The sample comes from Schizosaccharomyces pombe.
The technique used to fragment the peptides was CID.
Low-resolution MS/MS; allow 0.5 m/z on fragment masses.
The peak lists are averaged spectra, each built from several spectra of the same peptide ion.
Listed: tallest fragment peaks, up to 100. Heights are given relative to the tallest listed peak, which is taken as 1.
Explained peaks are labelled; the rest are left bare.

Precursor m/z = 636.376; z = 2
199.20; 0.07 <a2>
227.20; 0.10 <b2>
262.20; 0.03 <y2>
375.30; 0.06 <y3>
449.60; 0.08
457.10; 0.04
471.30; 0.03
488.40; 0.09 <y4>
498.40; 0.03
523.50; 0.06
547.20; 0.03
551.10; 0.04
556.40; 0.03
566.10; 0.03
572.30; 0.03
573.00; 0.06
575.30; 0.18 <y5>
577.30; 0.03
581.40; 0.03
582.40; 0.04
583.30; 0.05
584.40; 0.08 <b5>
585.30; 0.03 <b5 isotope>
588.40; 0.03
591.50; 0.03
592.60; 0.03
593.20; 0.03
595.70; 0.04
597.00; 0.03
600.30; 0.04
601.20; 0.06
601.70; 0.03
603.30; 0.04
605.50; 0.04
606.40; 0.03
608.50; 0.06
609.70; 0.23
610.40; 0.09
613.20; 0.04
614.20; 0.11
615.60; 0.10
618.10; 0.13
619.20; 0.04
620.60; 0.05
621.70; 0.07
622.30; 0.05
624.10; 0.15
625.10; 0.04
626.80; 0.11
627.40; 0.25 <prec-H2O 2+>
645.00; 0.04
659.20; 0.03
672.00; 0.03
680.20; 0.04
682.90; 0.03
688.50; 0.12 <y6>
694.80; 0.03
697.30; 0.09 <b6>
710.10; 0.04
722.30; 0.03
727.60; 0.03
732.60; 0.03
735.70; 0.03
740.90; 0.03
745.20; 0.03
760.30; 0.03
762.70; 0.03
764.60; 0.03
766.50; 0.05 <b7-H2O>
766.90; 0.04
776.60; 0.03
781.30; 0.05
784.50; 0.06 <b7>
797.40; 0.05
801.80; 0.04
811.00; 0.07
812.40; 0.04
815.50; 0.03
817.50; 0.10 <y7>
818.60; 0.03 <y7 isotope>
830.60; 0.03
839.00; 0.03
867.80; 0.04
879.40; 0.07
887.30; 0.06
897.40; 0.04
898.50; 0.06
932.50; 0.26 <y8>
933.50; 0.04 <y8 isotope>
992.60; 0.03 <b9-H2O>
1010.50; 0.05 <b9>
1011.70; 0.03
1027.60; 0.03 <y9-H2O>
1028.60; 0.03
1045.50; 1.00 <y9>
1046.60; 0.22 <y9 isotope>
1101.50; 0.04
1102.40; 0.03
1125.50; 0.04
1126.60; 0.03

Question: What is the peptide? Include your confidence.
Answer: IIIDELSILDK
Match confidence: secure, 99%

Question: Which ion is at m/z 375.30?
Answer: Ion: y3. m/z: 375.30. Corresponds to the last 3 residues (LDK), charge 1+.